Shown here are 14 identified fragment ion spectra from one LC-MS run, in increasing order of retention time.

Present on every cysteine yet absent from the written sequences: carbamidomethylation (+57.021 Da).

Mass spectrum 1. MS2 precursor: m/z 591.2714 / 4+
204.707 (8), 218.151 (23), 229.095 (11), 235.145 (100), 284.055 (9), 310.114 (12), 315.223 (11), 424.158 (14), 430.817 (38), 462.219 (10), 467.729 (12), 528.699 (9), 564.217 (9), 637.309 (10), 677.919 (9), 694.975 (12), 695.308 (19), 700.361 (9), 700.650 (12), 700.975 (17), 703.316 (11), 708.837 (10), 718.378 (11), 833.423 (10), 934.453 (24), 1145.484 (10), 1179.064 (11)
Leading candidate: YVGDHNSAINNNETDQKDEAK [90%]
Explained intensity: 56%; Bonds covered: 6 of 20; Residues whose order the peaks leave open: Y1-V2, G3-I9, N10-E13, T14-D15, Q16-K17, D18-E19, A20-K21
Assigned peaks:
y2 +AK 218.151
y4 +DE 462.219
y6 +QK 718.378
y8 +TD 934.453
y8++ 467.729
y12++ 703.316
y19+++ 700.650
y6-H2O 700.361
a2 235.145
int. NN 229.095
int. GDH 310.114
int. GDHN 424.158

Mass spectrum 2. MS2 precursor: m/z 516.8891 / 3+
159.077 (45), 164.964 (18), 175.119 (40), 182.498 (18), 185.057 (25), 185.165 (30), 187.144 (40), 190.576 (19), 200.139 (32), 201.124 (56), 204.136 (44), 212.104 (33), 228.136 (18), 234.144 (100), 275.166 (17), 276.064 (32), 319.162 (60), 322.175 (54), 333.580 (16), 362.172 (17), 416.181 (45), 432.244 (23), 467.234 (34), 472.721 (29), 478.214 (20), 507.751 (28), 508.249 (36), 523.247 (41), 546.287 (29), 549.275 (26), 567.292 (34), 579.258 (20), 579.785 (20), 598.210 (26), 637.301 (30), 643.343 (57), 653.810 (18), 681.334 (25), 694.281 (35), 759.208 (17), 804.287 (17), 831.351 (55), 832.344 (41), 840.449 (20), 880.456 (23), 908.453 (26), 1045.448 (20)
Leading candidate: DCDITLHDTEDSK [99%]
Explained intensity: 28%; Bonds covered: 9 of 12; Residues whose order the peaks leave open: D1-C2, E10-D11, S12-K13
Assigned peaks:
y2 +SK 234.144
y4 +ED 478.214
y5 +T 579.258
y6 +D 694.281
y7 +H 831.351
y7++ 416.181
y8++ +L 472.721
y9++ +T 523.247
y10++ +I 579.785
y11++ +D 637.301
b2 +DC 276.064

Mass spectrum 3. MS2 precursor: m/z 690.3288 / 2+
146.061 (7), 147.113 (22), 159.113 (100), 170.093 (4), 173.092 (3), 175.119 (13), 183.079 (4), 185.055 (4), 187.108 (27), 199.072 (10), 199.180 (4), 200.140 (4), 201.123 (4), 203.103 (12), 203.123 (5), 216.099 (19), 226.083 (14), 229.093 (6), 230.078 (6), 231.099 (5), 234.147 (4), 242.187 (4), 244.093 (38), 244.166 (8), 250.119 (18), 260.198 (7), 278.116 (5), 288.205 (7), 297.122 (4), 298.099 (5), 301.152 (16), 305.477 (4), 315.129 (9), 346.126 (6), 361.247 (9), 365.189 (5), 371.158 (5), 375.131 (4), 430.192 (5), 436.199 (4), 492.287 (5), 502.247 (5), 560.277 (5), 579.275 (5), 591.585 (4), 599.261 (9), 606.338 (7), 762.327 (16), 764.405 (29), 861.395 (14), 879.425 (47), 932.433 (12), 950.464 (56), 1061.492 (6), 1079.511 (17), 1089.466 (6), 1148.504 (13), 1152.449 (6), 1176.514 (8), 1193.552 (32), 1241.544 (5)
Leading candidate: SVNEADGTNMTIK [99%]
Explained intensity: 65%; Bonds covered: 10 of 12; Residues whose order the peaks leave open: S1-V2, G7-T8
Assigned peaks:
y1 +K 147.113
y2 +I 260.198
y3 +T 361.247
y4 +M 492.287
y5 +N 606.338
y7 +GT 764.405
y8 +D 879.425
y9 +A 950.464
y10 +E 1079.511
y11 +N 1193.552
b2 +SV 187.108
b3 +N 301.152
b4 +E 430.192
y2-H2O 242.187
y10-H2O 1061.492
y11-NH3 1176.514
a2 159.113
int. TN 216.099
int. NE-H2O 226.083
int. NE 244.093
int. NEA-H2O 297.122
int. NEA 315.129

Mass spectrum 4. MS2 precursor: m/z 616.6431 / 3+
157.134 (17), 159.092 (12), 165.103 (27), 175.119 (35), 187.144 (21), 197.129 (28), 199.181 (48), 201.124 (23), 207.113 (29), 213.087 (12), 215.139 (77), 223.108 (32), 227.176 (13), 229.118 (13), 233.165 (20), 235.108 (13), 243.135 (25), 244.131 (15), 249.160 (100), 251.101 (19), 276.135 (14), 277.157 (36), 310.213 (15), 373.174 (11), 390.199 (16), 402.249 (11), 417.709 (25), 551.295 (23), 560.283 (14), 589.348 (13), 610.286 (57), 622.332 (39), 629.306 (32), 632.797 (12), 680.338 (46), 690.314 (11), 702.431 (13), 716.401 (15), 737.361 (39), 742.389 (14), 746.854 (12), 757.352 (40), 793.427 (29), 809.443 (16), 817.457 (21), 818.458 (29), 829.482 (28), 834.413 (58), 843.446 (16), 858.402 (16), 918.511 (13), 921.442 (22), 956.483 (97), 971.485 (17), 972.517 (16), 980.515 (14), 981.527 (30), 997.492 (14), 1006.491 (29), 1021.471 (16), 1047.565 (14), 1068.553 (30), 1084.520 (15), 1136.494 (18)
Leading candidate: ELILDKDYTFGYNEK [99%]
Explained intensity: 21%; Bonds covered: 10 of 14; Residues whose order the peaks leave open: E1-L2, G11-Y12, N13-K15
Assigned peaks:
y3 +NEK 390.199
y5 +GY 610.286
y6 +F 757.352
y7 +T 858.402
y8 +Y 1021.471
y9 +D 1136.494
y10++ +K 632.797
y11++ +D 690.314
y12++ +L 746.854
b2 +EL 243.135
y3-NH3 373.174
b7-H2O 809.443
b8-H2O 972.517
a2 215.139

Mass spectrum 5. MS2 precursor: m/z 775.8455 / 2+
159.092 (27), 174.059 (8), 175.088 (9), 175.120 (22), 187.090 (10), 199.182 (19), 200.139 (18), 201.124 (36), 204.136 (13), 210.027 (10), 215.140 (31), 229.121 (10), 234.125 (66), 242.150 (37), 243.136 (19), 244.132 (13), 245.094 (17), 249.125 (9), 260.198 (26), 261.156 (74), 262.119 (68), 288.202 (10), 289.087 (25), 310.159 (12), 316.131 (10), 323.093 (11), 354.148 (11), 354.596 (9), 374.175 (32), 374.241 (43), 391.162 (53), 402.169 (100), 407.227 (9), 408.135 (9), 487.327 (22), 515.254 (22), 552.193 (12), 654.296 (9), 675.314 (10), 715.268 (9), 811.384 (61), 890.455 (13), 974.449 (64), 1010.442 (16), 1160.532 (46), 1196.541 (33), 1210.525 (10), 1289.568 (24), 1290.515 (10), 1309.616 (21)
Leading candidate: NFEWYGSYEDIK [90%]
Explained intensity: 36%; Bonds covered: 5 of 11; Residues whose order the peaks leave open: N1-F2, G6-D10, I11-K12
Assigned peaks:
y2 +IK 260.198
y7 811.384
y8 +Y 974.449
y9 +W 1160.532
y10 +E 1289.568
b2 +NF 262.119
b3 +E 391.162
b2-NH3 245.094
a2 234.125
Imm-W 159.092

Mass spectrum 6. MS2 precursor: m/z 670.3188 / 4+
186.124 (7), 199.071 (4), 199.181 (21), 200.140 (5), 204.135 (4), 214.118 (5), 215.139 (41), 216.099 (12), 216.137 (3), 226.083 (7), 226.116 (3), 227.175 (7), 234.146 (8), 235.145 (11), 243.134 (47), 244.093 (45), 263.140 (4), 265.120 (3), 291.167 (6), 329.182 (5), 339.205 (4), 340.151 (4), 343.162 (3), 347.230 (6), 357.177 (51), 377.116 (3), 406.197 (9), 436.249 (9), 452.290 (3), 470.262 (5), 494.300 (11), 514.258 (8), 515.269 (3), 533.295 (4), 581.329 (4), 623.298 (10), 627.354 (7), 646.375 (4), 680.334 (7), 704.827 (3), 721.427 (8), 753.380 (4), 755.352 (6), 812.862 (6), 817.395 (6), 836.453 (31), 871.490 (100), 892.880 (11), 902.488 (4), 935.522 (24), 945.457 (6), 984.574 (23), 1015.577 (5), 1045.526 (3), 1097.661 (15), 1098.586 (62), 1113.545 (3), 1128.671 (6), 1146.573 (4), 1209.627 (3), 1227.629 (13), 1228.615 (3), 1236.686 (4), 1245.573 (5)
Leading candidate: KGDNVLCEEENMITHEYIENIK [90%]
Explained intensity: 5%; Bonds covered: 6 of 21; Residues whose order the peaks leave open: K1-G2, D3-N4, L6-E9, E10-I13, H15-K22
Assigned peaks:
y8 1045.526
y9 +T 1146.573
y13++ 817.395
y18+++ 755.352
b2 +KG 186.124
b5 +DNV 514.258
Further peaks fit a co-eluting peptide: NELLPQILESGK, 2+, precursor 670.88. Ions: y2 204.135, b2 244.093, y3 291.167, b3 357.177, b4 470.262, y6 646.375, y8 871.490, y9 984.574

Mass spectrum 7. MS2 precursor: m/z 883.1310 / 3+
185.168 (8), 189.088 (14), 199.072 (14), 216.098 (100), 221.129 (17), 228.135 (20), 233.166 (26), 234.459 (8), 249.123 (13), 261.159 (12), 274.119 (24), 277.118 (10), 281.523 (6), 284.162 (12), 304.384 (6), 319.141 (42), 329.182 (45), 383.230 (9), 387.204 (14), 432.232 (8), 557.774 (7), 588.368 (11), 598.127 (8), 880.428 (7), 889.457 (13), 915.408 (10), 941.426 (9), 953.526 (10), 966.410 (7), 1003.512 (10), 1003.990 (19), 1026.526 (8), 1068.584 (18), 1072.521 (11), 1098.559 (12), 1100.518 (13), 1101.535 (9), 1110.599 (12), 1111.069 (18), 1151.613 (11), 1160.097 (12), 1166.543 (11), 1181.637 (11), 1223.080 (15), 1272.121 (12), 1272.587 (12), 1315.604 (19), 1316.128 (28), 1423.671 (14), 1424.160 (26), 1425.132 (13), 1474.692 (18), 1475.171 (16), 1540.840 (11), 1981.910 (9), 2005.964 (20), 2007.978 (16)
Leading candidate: TNIVLDDVHTNMLIDDIHTNILK [90%]
Explained intensity: 28%; Bonds covered: 7 of 22; Residues whose order the peaks leave open: T1-N2, V4-V8, H9-L13, D16-H18, T19-K23
Assigned peaks:
y5 588.368
y8 +DIH 953.526
y9 +D 1068.584
y10 +I 1181.637
y15++ 889.457
y20++ 1160.097
b2 +TN 216.098
b3 +I 329.182
y20-NH3++ 1151.613
b2-NH3 199.072
b19-NH3++ 1072.521

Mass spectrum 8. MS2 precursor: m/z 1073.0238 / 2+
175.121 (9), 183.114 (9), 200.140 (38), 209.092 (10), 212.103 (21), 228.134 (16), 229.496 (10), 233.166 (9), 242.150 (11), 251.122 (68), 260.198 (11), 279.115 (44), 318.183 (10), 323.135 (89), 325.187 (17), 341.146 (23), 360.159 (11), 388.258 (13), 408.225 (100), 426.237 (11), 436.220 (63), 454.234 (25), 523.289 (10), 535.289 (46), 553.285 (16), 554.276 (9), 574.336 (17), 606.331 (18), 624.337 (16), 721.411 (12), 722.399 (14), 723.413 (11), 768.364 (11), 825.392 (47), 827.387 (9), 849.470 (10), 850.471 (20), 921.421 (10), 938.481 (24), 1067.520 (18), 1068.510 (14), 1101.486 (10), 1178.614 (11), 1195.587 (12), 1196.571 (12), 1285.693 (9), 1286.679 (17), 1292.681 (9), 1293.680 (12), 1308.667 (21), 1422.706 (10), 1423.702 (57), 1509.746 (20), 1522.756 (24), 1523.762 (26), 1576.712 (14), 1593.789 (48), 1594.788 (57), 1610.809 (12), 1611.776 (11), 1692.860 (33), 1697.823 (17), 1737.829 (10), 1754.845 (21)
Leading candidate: MFIGSTSEDNTLQFWQLK [90%]
Explained intensity: 14%; Bonds covered: 7 of 17; Residues whose order the peaks leave open: M1-F2, I3-E8, D9-L12, L17-K18
Assigned peaks:
y2 +LK 260.198
y3 +Q 388.258
y4 +W 574.336
y5 +F 721.411
y6 +Q 849.470
y10 1292.681
b2 +MF 279.115
a2 251.122
y10 isotope 1293.680

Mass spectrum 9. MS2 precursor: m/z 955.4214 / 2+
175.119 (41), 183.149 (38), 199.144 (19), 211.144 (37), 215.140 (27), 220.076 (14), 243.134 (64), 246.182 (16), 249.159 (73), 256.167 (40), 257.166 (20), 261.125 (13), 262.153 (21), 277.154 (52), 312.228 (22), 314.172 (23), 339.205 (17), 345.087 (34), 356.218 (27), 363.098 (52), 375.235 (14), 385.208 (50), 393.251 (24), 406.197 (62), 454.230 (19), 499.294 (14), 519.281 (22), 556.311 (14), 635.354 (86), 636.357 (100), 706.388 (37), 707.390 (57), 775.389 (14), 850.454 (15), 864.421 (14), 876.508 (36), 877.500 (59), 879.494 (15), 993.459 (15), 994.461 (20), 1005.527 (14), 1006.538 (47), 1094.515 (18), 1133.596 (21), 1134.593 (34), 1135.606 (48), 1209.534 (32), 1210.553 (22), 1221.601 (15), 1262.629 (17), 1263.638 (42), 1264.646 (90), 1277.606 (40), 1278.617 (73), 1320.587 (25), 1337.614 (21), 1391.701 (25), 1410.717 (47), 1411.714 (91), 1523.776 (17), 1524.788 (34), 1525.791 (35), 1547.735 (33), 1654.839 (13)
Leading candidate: CSDPLQDEDFFYFVK [90%]
Explained intensity: 14%; Bonds covered: 8 of 14; Residues whose order the peaks leave open: C1-D3, P4-L5, E8-D9, V14-K15
Assigned peaks:
y2 +VK 246.182
y3 +F 393.251
y4 +Y 556.311
y6 +FF 850.454
y8 +ED 1094.515
y9 +D 1209.534
y10 +Q 1337.614
y12 +PL 1547.735
b3 +CSD 363.098
y10-NH3 1320.587
b3-H2O 345.087
a2 220.076
Further peaks fit a co-eluting peptide: AALELFEQEGLAPYLSR, 2+, precursor 954.00. Ions: y1 175.119, b3 256.167, y2 262.153, y3 375.235, b4 385.208, y5 635.354, y6 706.388, y10 1133.596

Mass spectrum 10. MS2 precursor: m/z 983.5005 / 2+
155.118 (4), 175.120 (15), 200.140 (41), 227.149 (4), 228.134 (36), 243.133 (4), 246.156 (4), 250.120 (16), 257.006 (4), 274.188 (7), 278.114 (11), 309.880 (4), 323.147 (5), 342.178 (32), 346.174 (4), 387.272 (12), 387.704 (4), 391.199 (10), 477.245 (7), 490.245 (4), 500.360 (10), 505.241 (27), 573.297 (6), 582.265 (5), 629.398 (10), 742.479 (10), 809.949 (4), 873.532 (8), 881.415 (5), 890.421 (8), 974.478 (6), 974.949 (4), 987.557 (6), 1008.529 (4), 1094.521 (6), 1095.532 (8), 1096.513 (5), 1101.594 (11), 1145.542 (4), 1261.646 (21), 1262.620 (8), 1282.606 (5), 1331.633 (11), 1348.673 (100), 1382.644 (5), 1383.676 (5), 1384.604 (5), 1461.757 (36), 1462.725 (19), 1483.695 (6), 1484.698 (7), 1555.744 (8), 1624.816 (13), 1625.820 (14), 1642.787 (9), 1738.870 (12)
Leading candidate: NINYISCNNMIEILVR [99%]
Explained intensity: 74%; Bonds covered: 14 of 15; Residues whose order the peaks leave open: N1-I2
Assigned peaks:
y1 +R 175.120
y2 +V 274.188
y3 +L 387.272
y4 +I 500.360
y5 +E 629.398
y6 +I 742.479
y7 +M 873.532
y8 +N 987.557
y9 +N 1101.594
y10 +C 1261.646
y11 +S 1348.673
y12 +I 1461.757
y13 +Y 1624.816
y14 +N 1738.870
b2 +NI 228.134
b3 +N 342.178
b4 +Y 505.241
y11-NH3 1331.633
a2 200.140
a4 477.245
parent-H2O++ 974.478
int. IE 243.133
int. NY-CO 250.120
int. NY 278.114
int. INY 391.199
y13 isotope 1625.820

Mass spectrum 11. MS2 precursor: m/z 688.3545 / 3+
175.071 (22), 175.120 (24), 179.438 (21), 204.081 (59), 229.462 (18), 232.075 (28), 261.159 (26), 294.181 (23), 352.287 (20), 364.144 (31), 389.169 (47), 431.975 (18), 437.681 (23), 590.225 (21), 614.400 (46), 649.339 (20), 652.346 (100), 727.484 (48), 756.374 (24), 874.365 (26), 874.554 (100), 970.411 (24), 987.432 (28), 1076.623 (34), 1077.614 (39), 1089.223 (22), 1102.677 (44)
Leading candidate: CASGDVHFLPLTLPFFNK [90%]
Explained intensity: 40%; Bonds covered: 7 of 17; Residues whose order the peaks leave open: C1-A2, S3-V6, P10-L13, P14-F16, N17-K18
Assigned peaks:
y2 +NK 261.159
y5 +PFF 652.346
y9 1076.623
b2 +CA 232.075
b6 590.225
b7++ +H 364.144
b8 +F 874.365
b8++ 437.681
b9 +L 987.432
a2 204.081
Further peaks fit a co-eluting peptide: SSVDLFLLNVIR, 2+, precursor 688.40. Ions: b2 175.071, y1 175.120, b4 389.169, y5 614.400, y6 727.484, y7 874.554

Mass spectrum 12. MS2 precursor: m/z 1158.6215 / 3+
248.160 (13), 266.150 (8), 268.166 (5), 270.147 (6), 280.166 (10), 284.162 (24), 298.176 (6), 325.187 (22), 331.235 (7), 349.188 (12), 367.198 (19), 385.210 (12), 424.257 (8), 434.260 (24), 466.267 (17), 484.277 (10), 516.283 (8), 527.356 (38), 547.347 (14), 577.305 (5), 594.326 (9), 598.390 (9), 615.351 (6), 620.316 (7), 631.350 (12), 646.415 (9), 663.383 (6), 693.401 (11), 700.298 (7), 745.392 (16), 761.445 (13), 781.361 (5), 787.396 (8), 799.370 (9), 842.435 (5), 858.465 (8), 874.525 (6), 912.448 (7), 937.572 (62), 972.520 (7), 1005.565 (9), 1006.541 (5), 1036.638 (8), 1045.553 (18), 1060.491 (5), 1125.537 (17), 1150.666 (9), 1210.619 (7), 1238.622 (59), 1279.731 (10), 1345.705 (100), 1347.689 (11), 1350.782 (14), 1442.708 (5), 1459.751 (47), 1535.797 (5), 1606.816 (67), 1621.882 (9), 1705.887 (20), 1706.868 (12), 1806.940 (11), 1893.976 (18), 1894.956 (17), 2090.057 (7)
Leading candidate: IIADHLSCTNIPSIFAVGDVAENVPELAPVAIK [90%]
Explained intensity: 28%; Bonds covered: 11 of 32; Residues whose order the peaks leave open: I1-L6, S7-N10, P12-I14, F15-V17, G18-A21, E22-N23, P25-L27, P29-V30, A31-K33
Assigned peaks:
y3 +AIK 331.235
y5 +PV 527.356
y6 +A 598.390
y9 +PEL 937.572
y10 +V 1036.638
y12 +EN 1279.731
y16 1621.882
b6 663.383
b10 1125.537
b11 +I 1238.622
b14 +PSI 1535.797
a11 1210.619
int. APV 268.166
int. IPS-H2O 280.166
int. IPS 298.176
int. PSIFA 516.283
int. PSIFAV 615.351
Further peaks fit a co-eluting peptide: NLPVSTVFNPNEMIDVISVTK, 2+, precursor 1159.11. Ions: y2 248.160, b3 325.187, b4 424.257, y4 434.260, y5 547.347, y6 646.415, y7 761.445, y8 874.525, b9 972.520, y9 1005.565, y12 1345.705, y13 1459.751, y14 1606.816, y15 1705.887, y16 1806.940, y17 1893.976

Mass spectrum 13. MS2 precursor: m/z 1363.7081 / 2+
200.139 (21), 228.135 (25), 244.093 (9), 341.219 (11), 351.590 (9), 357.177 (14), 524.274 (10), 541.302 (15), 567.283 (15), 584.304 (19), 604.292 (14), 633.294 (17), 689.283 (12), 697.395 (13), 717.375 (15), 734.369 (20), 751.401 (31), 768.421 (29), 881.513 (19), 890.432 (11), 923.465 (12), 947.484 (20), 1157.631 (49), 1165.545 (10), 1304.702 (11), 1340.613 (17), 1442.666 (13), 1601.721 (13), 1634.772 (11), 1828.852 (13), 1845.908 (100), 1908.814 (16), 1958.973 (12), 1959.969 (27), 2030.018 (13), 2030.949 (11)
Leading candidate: NILNELALPNSENFPIMVLNEDVK [90%]
Explained intensity: 69%; Bonds covered: 11 of 23; Residues whose order the peaks leave open: N1-I2, N4-E5, P9-N13, P15-I16, M17-V18, N20-K24
Assigned peaks:
y5 604.292
y6 +L 717.375
y8 +MV 947.484
y10 +PI 1157.631
y11 +F 1304.702
y16 1845.908
y16++ 923.465
y17 +L 1958.973
y18 +A 2030.018
b2 +NI 228.135
b3 +L 341.219
b5 +NE 584.304
b6 +L 697.395
b7 +A 768.421
b8 +L 881.513
y16-NH3 1828.852
b5-NH3 567.283
b7-NH3 751.401
a2 200.139
int. NE 244.093
int. LNE 357.177

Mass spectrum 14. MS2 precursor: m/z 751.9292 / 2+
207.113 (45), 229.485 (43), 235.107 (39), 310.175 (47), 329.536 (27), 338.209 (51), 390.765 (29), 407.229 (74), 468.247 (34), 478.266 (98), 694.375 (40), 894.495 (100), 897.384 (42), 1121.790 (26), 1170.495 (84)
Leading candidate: (-17.03)-QLISALSLGDLVYK [90%]
Explained intensity: 58%; Bonds covered: 4 of 13; Residues whose order the peaks leave open: Q1-I3, S4-L6, S7-L8, G9-V12, Y13-K14
Assigned peaks:
y2 +YK 310.175
y6 694.375
y8 +SL 894.495
b3 +(-17.03)-QLI 338.209
b2-H2O 207.113
b4-H2O 407.229
b5-H2O 478.266

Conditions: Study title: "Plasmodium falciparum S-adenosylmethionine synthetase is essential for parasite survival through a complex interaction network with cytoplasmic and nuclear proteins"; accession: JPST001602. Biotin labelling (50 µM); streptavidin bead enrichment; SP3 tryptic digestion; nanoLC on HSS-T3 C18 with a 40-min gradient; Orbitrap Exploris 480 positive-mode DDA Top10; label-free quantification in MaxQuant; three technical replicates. Recorded for this sample: organism: Plasmodium falciparum; strain: NF54; extract: streptavidin pull-down of biotinylated proteins; method: nanoLC-MS/MS Orbitrap Exploris 480 DDA positive mode. The protease here was trypsin. The peptide ions were fragmented by HCD.